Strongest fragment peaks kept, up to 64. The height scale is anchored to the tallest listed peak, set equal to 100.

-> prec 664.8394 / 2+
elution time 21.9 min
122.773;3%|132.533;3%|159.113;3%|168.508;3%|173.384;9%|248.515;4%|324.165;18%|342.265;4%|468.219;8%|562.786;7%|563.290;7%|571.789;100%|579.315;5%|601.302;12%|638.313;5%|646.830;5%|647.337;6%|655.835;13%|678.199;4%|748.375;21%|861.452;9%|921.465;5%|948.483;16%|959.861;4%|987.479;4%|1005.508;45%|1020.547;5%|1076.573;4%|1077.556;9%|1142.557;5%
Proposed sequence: SVHGSLFGSANPR - confident, 99%
Mods: none | Elemental formula: C57H89N19O18 | Calculated monoisotopic mass: 1327.6633 Da | Bonds covered: 6 of 12 | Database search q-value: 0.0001 | Source protein: Putative alcohol dehydrogenase D (adhD, A0A0D8FUA1) | Location: 307-319 | Organism: Ferrimicrobium acidiphilum | Observed mass: 1327.664 Da
Peak labels: {"y6": 601.302, "y7": 748.375, "y8": 861.452, "y9": 948.483, "y10": 1005.508, "y11": 1142.557, "y11²⁺": 571.789, "b3": 324.165, "b5": 468.219, "y11-H2O²⁺": 562.786, "b6-H2O": 563.290, "a2": 159.113, "precursor-H2O²⁺": 655.835}

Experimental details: Organism(s): Ferrimicrobium acidiphilum DSM 19497. Experimental condition: strain: DSM 19497; material: cells. Digestion was done with trypsin. Measured on Orbitrap Fusion (HCD).